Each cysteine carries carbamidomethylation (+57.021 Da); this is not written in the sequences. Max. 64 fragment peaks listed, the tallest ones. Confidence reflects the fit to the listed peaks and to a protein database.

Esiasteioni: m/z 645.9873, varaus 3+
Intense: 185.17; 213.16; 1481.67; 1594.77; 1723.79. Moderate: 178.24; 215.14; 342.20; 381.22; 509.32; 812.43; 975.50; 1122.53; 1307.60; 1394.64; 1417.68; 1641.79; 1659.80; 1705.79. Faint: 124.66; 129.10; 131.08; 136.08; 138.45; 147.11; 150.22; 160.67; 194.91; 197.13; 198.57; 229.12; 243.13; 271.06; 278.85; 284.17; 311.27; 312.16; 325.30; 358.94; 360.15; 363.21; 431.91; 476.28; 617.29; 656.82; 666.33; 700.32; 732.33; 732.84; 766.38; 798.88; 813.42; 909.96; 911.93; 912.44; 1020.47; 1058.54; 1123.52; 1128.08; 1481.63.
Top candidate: LVEISSGQM(ox)YSTDKPHK (99%)
Elemental formula: C83H134N22O29S
Mass error: -0.4 ppm
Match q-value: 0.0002
Observed mass: 1934.940 Da
Order taken from the database: G7-Q8, S11-D13
Ions assigned:
129.10	y1-18
136.08	imm. Y
147.11	y1
185.17	a2
213.16	b2
215.14	internal EI-28
229.12	internal VE
243.13	internal EI
284.17	y2
342.20	b3
360.15	internal SSGQ
363.21	y3-18
381.22	y3
509.32	y4
617.29	y10-17^2+
732.33	y13-18^2+
812.43	y7
911.93	y16^2+
912.44	y16^2+ M+1
975.50	y8
1122.53	y9
1307.60	y11
1394.64	y12
1417.68	y13-64
1481.67	y13
1594.77	y14
1659.80	y15-64
1705.79	y15-18
1723.79	y15

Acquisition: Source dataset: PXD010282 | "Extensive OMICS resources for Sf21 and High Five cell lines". Species listed for the study: Spodoptera frugiperda and Trichoplusia ni. Experimental condition: strain: High Five; material: cells; extract: tryptic peptides, high pH reversed-phase prefractionated; method: MaxQuant Andromeda peak list, HCD FTMS. Peptides were generated by digestion with trypsin. The software merged each recognised isotope cluster into one peak at charge 1.